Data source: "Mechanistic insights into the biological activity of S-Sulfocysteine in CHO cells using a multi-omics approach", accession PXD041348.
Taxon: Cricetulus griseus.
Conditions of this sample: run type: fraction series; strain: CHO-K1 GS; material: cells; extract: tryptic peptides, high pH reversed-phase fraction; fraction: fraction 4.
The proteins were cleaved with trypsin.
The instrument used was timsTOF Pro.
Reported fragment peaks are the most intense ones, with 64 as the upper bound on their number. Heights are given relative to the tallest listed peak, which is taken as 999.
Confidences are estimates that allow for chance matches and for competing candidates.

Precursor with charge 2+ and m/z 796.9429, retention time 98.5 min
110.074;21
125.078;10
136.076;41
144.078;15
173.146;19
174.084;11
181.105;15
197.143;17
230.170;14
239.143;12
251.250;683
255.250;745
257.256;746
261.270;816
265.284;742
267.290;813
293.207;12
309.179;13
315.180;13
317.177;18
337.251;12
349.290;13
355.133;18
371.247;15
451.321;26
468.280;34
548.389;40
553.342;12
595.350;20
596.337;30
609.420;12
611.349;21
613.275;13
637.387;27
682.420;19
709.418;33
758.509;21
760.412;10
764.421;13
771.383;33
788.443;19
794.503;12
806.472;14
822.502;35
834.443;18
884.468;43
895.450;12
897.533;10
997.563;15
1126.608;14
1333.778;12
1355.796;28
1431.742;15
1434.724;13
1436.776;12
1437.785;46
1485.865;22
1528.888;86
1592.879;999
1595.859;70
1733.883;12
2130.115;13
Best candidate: [TMTpro]-YQLLC[Carbamidomethyl]C[Carbamidomethyl]K[TMTpro]
Certainty: 0.90
Modifications: a TMTpro tag on the N-terminus, carbamidomethylation on C5, carbamidomethylation on C6 and a TMTpro tag on K7
Calculated mass: 1591.8712 Da
Mass error: +0.1 ppm
Matched intensity: 20%
Bond coverage: 6 of 6
Order not shown by the fragments: none
Fragment matches:
110.074;21 "?"
125.078;10 "?"
136.076;41 "Imm-Y"
144.078;15 "?"
173.146;19 "?"
174.084;11 "?"
181.105;15 "?"
197.143;17 "?"
230.170;14 "?"
239.143;12 "?"
251.250;683 "?"
255.250;745 "?"
257.256;746 "?"
261.270;816 "?"
265.284;742 "?"
267.290;813 "?"
293.207;12 "?"
309.179;13 "?"
315.180;13 "?"
317.177;18 "?"
337.251;12 "?"
349.290;13 "?"
355.133;18 "?"
371.247;15 "?"
451.321;26 "y_1"
468.280;34 "b_1"
548.389;40 "?"
553.342;12 "?"
595.350;20 "?"
596.337;30 "b_2"
609.420;12 "?"
611.349;21 "y_2"
613.275;13 "?"
637.387;27 "?"
682.420;19 "?"
709.418;33 "b_3"
758.509;21 "?"
760.412;10 "?"
764.421;13 "?"
771.383;33 "y_3"
788.443;19 "prec-NH3^2+"
794.503;12 "?"
806.472;14 "?"
822.502;35 "b_4"
834.443;18 "?"
884.468;43 "y_4"
895.450;12 "?"
897.533;10 "?"
997.563;15 "y_5"
1126.608;14 "?"
1333.778;12 "?"
1355.796;28 "?"
1431.742;15 "?"
1434.724;13 "?"
1436.776;12 "?"
1437.785;46 "?"
1485.865;22 "?"
1528.888;86 "?"
1592.879;999 "prec"
1595.859;70 "?"
1733.883;12 "?"
2130.115;13 "?"